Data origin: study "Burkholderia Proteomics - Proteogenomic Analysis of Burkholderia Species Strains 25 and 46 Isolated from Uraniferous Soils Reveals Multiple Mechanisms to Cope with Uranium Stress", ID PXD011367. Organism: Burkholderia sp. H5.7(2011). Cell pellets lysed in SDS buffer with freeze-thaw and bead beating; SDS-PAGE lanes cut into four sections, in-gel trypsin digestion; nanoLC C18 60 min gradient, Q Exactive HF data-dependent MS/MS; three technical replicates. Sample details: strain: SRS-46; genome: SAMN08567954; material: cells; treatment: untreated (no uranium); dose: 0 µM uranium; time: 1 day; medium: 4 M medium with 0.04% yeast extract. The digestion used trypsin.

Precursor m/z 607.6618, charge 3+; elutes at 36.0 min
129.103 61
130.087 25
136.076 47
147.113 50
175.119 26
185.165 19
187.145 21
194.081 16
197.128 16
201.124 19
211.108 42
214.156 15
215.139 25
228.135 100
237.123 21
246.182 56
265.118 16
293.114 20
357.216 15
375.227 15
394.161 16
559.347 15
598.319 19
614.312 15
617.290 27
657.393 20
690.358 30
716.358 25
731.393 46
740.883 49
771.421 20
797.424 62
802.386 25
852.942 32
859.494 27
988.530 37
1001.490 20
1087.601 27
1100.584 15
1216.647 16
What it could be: {"VQLTYEVEKGDAIEVK": 0.99}
Molecular formula: C81H133N19O28
Intensity explained: 78%
Bonds covered: 12 of 15
Precursor neutral mass: 1819.964 Da
Residues the ladder does not order: V1-Q2, G10-D11, A12-I13
Assignments: y1-18 (129.10), y1-17 (130.09), imm(Y) (136.08), y1 (147.11), internal LT-28 (187.15), internal LT-18 (197.13), b2-17 (211.11), internal LT (215.14), b2 (228.14), internal TY-28 (237.12), y2 (246.18), internal TY (265.12), internal YE (293.11), y3-18 (357.22), y3 (375.23), internal TYE (394.16), y5 (559.35), y12^2 (690.36), b6-18 (716.36), y7 (731.39), y13^2 (740.88), y14^2 (797.42), y15-17^2 (852.94), y8 (859.49), y9 (988.53), y10 (1087.60), y11 (1216.65)